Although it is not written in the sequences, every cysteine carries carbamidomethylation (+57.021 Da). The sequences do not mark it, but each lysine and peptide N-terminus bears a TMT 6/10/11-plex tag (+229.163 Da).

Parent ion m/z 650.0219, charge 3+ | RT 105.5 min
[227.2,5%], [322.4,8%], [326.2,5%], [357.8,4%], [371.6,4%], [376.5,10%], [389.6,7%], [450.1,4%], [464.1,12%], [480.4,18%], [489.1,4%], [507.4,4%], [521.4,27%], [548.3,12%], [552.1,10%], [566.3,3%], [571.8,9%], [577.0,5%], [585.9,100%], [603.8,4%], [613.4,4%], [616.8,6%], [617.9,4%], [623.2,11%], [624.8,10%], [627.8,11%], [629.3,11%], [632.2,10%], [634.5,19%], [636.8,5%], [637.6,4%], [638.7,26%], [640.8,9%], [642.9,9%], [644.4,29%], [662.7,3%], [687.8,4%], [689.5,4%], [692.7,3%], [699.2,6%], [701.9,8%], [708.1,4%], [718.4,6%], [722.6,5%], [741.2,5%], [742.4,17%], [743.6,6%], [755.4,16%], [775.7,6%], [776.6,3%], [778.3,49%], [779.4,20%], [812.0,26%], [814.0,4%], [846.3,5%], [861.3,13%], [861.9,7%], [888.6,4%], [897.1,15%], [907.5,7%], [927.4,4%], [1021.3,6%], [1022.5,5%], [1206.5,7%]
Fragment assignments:
y(2) +AH: 227.2
y(3) +V: 326.2
y(5) +LL: 552.1
y(7) +PE: 778.3
y(7)++: 389.6
y(8) +E: 907.5
y(9) +N: 1021.3
y(11) +GQ: 1206.5
y(11)++: 603.8
b(2) +IH: 480.4
b(4) +YV: 742.4
b(4)++: 371.6
b(6) +GQ: 927.4
b(6)++: 464.1
b(7)++ +N: 521.4
b(8)++ +E: 585.9
b(9)++ +P: 634.5
b(11)++ +EL: 755.4
b(12)++ +L: 812.0
b(13)++ +V: 861.3
b(14)++ +A: 897.1
y(7) isotope: 779.4
Candidate: IHYVGQNEPELLVAH - 99%
Formula: C86[13C]4H139N22[15N]O25
Theoretical neutral mass: 1947.0417 Da
Error: +1.1 ppm
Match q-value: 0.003
Protein match: Heme oxygenase 2 (Hmox2, O70252)
Residues whose order the peaks leave open: I1-H2, Y3-V4, G5-Q6

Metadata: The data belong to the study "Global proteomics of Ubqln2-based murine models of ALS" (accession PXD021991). Species listed for the study: Homo sapiens and Mus musculus. Recorded for this sample: material: hippocampus; tmt channels: Ubqln2 knockout and wild type littermates mixed; method: TMT10-plex SPS-MS3, Orbitrap Fusion; fraction: 4. Protein digestion was performed with trypsin. Fragmentation technique: CID. Expect fragment mass errors of up to 0.5 m/z.